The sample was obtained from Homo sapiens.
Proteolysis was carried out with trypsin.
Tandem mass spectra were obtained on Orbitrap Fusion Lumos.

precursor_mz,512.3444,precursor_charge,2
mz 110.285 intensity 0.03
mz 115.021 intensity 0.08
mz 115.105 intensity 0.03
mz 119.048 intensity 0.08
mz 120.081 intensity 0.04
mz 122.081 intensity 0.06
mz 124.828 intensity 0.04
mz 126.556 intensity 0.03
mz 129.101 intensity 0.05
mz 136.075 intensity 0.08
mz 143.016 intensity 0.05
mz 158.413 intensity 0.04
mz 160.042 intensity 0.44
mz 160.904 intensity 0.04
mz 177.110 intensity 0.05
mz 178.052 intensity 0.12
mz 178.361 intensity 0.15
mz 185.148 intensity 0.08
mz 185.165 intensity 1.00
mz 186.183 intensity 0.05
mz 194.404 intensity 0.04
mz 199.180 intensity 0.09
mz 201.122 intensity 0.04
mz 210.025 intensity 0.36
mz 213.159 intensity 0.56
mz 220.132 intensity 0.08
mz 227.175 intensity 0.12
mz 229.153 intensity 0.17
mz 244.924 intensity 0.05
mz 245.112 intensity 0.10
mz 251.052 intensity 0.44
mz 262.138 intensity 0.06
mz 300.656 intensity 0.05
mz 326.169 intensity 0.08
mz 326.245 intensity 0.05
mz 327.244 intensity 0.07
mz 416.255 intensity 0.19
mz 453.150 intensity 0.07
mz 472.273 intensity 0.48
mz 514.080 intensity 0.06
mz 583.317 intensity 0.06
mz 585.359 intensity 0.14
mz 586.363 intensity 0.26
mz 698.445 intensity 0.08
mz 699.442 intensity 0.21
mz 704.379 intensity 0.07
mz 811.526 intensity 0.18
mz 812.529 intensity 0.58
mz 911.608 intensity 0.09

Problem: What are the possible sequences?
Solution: IVLILPLDK, 99%

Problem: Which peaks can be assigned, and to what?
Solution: y2 at 262.138; y4 at 472.273; y5 at 585.359; y6 at 698.445; y7 at 811.526; b2 at 213.159; b3 at 326.245; y1-H2O at 129.101; y2-NH3 at 245.112; a2 at 185.165; internal PLD at 326.169

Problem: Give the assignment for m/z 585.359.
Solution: That peak, m/z 585.359, is y5: the last 5 residues (LPLDK), charge 1+.

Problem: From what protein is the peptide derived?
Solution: Uncharacterized protein C20orf144 (C20orf144, Q9BQM9), residues 45 to 53.